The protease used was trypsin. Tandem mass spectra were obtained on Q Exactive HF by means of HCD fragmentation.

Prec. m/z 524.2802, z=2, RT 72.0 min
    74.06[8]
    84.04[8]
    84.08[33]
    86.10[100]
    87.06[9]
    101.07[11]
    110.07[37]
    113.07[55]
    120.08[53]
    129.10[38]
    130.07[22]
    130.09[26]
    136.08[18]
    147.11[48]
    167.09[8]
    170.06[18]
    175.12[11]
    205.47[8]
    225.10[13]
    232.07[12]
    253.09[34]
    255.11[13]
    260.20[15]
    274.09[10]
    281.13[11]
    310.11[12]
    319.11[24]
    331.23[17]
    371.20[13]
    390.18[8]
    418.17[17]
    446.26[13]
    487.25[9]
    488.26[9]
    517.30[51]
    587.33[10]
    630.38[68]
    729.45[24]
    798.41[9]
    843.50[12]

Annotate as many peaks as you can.
147.11 y1 +K, 260.20 y2 +L, 331.23 y3 +A, 446.26 y4 +D, 517.30 y5 +A, 630.38 y6 +L, 729.45 y7 +V, 843.50 y8 +N, 319.11 b2 +(cam)-M(ox)N, 418.17 b3 +V, 129.10 y1-H2O, 130.09 y1-NH3, 255.11 b2-CH4SO, 390.18 a3, 84.08 Imm-K-NH3, 86.10 Imm-L/I, 87.06 Imm-N

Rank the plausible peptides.
(cam)-M(ox)NVLADALK (90%)

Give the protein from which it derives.
Small ribosomal subunit protein uS8 (RPS15A, P62244), residues 4 to 12.

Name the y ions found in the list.
y1, y2, y3, y4, y5, y6, y7 and y8.

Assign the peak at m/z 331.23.
That peak, m/z 331.23, is y3: the last 3 residues (ALK), charge 1+.